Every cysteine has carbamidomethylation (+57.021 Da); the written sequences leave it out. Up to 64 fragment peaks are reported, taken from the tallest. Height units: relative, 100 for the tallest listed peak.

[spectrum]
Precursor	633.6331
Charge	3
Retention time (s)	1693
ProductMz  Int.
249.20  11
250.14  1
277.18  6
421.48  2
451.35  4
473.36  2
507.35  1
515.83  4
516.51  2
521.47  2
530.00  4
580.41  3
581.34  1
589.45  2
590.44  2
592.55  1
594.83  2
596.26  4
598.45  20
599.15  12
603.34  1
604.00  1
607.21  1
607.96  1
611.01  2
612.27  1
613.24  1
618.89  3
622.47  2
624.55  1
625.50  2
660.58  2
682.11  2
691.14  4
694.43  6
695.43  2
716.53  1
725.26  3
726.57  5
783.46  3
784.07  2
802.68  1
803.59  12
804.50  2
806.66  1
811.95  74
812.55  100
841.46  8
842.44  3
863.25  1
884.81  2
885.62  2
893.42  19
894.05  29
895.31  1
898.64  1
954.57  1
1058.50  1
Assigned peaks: y3 (451.35), y4 (580.41), y5 (694.43), y6 (841.46), y10(2+) (691.14), y11(2+) (726.57), y12(2+) (783.46), y13(2+) (811.95), y14(2+) (893.42), b2 (277.18), b9(2+) (530.00), y13-NH3(2+) (803.59), a2 (249.20), y4 13C (581.34), y5 13C (695.43), y6 13C (842.44)
Possible identities:
1) IYGNACHEIFNEYIR, confident, 99%
PTMs: only the fixed ones
Molecular formula: C85H123N23O25S
Explained intensity: 42%
Bond coverage: 9 of 14
Observed mass: 1897.877 Da
Order not shown by the fragments: C6-I9, Y13-R15

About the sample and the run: The sample comes from Eubacterium limosum. Recorded for this sample: strain: ATCC 8486; material: cells; medium: defined medium with 50 mM proline betaine; treatment: growth substrate proline betaine. The proteins underwent trypsin digestion. The peptides were measured on Orbitrap Fusion. Fragments were measured at unit resolution, so match them within 0.5 m/z.